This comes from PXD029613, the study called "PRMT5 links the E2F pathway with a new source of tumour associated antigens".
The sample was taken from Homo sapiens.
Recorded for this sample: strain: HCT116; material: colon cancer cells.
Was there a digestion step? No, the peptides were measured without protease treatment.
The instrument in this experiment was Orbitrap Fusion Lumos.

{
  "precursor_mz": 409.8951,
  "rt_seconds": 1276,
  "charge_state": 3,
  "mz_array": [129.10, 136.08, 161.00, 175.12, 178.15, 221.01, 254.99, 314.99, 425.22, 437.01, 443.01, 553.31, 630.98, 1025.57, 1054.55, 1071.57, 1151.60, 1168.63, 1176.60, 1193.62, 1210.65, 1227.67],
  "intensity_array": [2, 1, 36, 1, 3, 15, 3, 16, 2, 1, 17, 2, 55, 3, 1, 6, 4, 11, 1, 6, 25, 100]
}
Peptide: RARYQKSYR
Probability correct: 90%
Modifications: none
Precursor error: +0.2 ppm
Share of listed intensity explained: 36%
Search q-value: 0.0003
Taxon: Homo sapiens
Precursor neutral mass: 1226.663 Da
Residues whose order the peaks leave open: A2-Q5, S7-Y8
Assigned peaks: 136.08 [immonium Y], 175.12 [y1], 425.22 [y3], 553.31 [y4], 1054.55 [y8-NH3], 1071.57 [y8], 1227.67 [p]